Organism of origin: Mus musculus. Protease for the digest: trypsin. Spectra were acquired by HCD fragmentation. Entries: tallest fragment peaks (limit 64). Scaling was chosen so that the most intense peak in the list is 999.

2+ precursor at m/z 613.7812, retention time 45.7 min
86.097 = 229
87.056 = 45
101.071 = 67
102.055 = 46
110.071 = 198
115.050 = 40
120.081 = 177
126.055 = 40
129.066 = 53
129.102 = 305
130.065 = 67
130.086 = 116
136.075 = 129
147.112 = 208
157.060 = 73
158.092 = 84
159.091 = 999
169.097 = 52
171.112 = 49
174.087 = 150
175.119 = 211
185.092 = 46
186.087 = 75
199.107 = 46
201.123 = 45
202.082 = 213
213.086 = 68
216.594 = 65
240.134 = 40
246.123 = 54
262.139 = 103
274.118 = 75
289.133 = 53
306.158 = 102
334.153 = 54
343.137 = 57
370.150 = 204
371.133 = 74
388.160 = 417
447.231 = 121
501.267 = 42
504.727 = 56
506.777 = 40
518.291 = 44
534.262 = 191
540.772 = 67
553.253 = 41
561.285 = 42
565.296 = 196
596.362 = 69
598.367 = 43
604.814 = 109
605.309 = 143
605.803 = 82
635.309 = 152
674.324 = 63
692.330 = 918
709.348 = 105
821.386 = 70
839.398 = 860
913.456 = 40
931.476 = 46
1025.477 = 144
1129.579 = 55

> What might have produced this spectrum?
NSWFGTSGSQR
Certainty: 0.99

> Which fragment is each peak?
y1 (175.119), y4 (447.231), y5 (534.262), y6 (635.309), y7 (692.330), y8 (839.398), y9 (1025.477), b2 (202.082), b3 (388.160), y1-17 (158.092), y7-18 (674.324), y8-18 (821.386), y9-17^2 (504.727), b3-18 (370.150), b3-17 (371.133), a1 (87.056), a2 (174.087), internal SW-28 (246.123), internal SW (274.118), internal WF-28 (306.158), internal WF (334.153), Imm-Q (101.071), Imm-F (120.081), Imm-W (159.091)

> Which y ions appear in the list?
y1, y4, y5, y6, y7, y8 and y9.

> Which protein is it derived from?
Serine protease HTRA2, mitochondrial (Htra2, Q9JIY5), residues 349 to 359.